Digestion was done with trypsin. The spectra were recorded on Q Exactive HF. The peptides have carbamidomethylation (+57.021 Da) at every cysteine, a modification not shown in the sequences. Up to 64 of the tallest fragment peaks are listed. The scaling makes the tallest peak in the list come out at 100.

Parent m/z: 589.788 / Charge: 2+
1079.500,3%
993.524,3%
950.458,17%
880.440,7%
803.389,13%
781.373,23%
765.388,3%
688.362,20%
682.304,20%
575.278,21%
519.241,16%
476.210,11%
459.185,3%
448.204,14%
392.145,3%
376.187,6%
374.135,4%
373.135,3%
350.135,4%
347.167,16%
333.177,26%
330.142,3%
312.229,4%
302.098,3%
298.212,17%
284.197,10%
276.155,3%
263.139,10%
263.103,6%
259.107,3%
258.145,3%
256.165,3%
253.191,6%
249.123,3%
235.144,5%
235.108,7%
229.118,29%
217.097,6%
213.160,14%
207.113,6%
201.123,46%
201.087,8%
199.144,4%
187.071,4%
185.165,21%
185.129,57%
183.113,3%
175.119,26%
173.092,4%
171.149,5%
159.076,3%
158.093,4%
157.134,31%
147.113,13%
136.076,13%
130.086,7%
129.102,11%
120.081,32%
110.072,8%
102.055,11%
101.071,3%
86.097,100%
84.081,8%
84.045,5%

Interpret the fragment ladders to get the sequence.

The uncharged mass of the precursor at m/z 589.788 (2+) is 1177.561 Da.

The y ions, taken from the C-terminus, build up from water plus a proton (19.018):
y1 175.119: +156.101 = R
y3 347.167: +172.048 = a gap that could be D + G
y4 476.210: +129.043 = E
y5 575.278: +99.068 = V
y6 688.362: +113.084 = L/I
y7 803.389: +115.027 = D
y8 950.458: +147.069 = F
y9 1079.500: +129.042 = E
Mass difference, last y ion to MH+: 99.07 = V

b-ion series, N-terminus onward, starting at 1.007 (a proton):
b2 229.118: +228.111 = a gap that could be D + L/I, or E + V, or M + P
b3 376.187: +147.069 = F

From these steps alone: VEFDLVE{172.048}R. I and L are not distinguished.

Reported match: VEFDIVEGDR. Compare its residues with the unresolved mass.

GD weighs 172.048, for the gap of 172.048.
Whole peptide: calculated 1177.562 Da, measured 1177.561.

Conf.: secure, 99%
Fragment assignments: imm. L/I at 86.097, a2 at 201.123, imm. F at 120.081, b2 at 229.118, y1 at 175.119, y5 at 575.278, int IV-CO at 185.165, y6 at 688.362, y8 at 950.458, y3 at 347.167, int IV at 213.160, y7 at 803.389, imm. E at 102.055, y4 at 476.210, int FD-CO at 235.108, int FD at 263.103, b3 at 376.187, imm. E-H2O at 84.045, int EG at 187.071, y1-NH3 at 158.093, int EFD-H2O at 374.135, int EGD at 302.098, y9 at 1079.500, y4-NH3 at 459.185, y3-NH3 at 330.142, int EFD at 392.145, int EG-CO at 159.076